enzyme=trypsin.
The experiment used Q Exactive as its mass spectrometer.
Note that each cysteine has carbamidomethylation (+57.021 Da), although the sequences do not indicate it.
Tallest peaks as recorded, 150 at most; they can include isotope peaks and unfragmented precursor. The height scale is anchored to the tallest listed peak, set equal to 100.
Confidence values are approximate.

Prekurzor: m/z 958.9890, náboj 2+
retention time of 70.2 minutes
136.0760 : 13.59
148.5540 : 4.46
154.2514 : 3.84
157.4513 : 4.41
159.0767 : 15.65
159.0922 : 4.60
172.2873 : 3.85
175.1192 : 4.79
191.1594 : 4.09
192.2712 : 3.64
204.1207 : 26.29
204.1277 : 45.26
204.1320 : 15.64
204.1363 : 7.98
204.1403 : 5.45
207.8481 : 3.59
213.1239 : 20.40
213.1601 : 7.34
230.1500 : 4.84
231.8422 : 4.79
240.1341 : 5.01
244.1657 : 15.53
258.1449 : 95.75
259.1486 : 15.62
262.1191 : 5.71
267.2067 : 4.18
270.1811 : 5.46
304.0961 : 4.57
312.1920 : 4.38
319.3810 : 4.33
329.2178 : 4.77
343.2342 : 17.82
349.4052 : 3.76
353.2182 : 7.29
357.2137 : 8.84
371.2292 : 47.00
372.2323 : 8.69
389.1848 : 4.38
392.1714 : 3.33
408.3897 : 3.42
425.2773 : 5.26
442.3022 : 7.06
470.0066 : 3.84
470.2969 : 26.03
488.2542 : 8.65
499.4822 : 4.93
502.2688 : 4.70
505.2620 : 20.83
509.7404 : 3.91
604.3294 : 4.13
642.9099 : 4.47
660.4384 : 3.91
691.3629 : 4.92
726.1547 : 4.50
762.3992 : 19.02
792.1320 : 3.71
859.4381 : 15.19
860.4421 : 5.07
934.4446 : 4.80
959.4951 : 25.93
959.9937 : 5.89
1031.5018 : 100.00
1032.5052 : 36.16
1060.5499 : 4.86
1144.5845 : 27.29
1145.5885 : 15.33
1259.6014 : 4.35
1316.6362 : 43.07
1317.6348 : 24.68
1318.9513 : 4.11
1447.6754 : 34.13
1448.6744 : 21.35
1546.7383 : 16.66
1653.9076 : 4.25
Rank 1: TGVIVMGDLPGDASVSSSPK - 99%
Formula: C81H137N21O30S | Calculated mass: 1915.9561 Da | Mass error: +3.8 ppm | Matched intensity: 66% | Backbone bonds with an ion: 14 of 19 | Observed mass: 1915.963 Da | Residues the ladder does not order: T1-G2, G11-D12, P19-K20
Peaks accounted for:
159.0767	b2
213.1601	int(VI)
230.1500	a3
240.1341	b3-H2O
244.1657	y2
258.1449	b3
259.1486	b3 M+1
270.1811	int(GVI)
304.0961	int(MGD)
343.2342	a4
353.2182	b4-H2O
371.2292	b4
372.2323	b4 M+1
442.3022	a5
470.2969	b5
505.2620	y5
604.3294	y6
691.3629	y7
762.3992	y8
934.4446	y10
1031.5018	y11
1032.5052	y11 M+1
1144.5845	y12
1145.5885	y12 M+1
1259.6014	y13
1316.6362	y14
1317.6348	y14 M+1
1447.6754	y15
1448.6744	y15 M+1
1546.7383	y16